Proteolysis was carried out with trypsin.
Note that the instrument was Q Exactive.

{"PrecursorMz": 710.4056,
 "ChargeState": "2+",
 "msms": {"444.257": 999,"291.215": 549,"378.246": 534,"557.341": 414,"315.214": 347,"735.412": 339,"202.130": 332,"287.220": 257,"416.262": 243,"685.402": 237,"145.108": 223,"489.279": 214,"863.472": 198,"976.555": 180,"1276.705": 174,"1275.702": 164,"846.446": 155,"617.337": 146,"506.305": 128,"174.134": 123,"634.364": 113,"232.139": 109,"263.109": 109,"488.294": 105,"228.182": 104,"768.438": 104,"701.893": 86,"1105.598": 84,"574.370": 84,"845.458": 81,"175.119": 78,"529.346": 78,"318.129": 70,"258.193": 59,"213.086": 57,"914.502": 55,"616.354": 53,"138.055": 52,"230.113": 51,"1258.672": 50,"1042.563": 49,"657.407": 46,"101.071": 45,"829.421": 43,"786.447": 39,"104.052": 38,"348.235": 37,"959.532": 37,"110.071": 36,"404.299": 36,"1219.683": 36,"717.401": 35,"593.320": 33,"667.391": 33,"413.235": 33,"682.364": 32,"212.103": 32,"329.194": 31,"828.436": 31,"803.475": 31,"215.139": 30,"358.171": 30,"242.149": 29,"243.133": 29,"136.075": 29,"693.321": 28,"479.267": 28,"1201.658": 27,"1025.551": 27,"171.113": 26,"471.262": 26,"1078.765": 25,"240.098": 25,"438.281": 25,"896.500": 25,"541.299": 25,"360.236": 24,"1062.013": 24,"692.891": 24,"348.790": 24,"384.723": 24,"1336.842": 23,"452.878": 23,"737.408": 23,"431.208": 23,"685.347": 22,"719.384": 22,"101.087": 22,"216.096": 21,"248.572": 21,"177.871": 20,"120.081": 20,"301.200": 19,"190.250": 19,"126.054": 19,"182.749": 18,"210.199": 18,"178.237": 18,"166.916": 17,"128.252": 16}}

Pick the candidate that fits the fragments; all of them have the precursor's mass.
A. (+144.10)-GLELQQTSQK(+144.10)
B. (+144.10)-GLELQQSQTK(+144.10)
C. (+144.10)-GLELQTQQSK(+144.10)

Option C: (+144.10)-GLELQTQQSK(+144.10). Totals of matched b and y ions: 12 for A, 10 for B and 16 for C.

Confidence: confident
Fragment ions:
444.257,b(3)
291.215,y(1)
378.246,y(2)
557.341,b(4)
315.214,b(2)
735.412,y(5)
202.130,b(1)
287.220,a(2)
416.262,a(3)
685.402,b(5)
145.108,intact tag
489.279,y(3)-NH3
863.472,y(6)
976.555,y(7)
846.446,y(6)-NH3
617.337,y(4)-NH3
506.305,y(3)
174.134,a(1)
634.364,y(4)
488.294,y(3)-H2O
768.438,b(6)-H2O
701.893,parent-NH3++
1105.598,y(8)
845.458,y(6)-H2O
529.346,a(4)
914.502,b(7)
616.354,y(4)-H2O
230.113,int. QT
1042.563,b(8)
657.407,a(5)
101.071,imm Q
786.447,b(6)
959.532,y(7)-NH3
717.401,y(5)-H2O
667.391,b(5)-H2O
212.103,int. QT-H2O
215.139,int. LE-CO
358.171,int. QTQ
242.149,int. LQ
243.133,int. LE
1201.658,y(9)-NH3
896.500,b(7)-H2O
360.236,y(2)-H2O
216.096,int. QS